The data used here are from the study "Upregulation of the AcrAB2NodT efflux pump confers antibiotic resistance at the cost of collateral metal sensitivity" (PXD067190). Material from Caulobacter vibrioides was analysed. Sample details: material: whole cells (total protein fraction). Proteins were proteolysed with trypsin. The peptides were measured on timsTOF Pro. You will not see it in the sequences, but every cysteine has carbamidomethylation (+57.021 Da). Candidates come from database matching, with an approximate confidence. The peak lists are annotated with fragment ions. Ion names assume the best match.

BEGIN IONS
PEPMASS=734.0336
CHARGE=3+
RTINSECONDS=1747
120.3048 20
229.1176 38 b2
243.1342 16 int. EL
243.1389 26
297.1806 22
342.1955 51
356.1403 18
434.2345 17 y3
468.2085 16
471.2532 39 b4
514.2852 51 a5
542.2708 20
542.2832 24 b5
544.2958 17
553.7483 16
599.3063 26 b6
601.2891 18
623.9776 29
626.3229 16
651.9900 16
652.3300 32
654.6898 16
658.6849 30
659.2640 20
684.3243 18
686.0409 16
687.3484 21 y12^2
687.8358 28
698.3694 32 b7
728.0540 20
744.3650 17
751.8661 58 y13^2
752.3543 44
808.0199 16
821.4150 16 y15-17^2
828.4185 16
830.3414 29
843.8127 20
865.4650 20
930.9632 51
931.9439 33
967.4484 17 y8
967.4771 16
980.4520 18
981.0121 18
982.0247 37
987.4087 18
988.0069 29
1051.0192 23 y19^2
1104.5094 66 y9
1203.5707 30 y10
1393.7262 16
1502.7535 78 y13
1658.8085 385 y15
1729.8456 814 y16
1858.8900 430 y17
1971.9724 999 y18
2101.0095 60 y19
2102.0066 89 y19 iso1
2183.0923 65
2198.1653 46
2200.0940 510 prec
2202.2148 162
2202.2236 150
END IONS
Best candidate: VELEAGVEGLVHVSEMSWTK (confident)
Modified residues: none; Molecular formula: C97H154N24O32S; Calculated mass: 2199.0882 Da; Precursor error: -4.2 ppm; Order taken from the database: G9-L10, V13-S17, W18-K20